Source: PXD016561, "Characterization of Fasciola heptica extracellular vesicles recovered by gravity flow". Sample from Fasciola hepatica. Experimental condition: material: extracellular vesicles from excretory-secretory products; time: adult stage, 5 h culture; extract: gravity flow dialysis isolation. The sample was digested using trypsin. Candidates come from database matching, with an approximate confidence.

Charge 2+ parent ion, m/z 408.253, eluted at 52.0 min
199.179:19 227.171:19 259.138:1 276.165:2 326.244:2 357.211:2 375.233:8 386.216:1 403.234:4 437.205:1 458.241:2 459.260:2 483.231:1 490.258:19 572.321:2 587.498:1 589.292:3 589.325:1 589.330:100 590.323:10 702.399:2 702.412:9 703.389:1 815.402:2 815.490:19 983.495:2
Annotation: 589.330 is y5 | 227.171 is b2 | 490.258 is y4 | 199.179 is a2 | 815.490 is precursor | 702.412 is y6 | 375.233 is y3 | 326.244 is b3 | 276.165 is y2 | 259.138 is y2-NH3
Suggested sequence: LIVDVTR [99%]
Modified residues: none; Calculated mass: 814.4913 Da; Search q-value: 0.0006; Protein match: ADP-ribosylhydrolase ARH3 (D915_010013, A0A4E0QWF0); Organism: Fasciola hepatica; Observed mass: 814.491 Da; Stretches of unproven order: T6-R7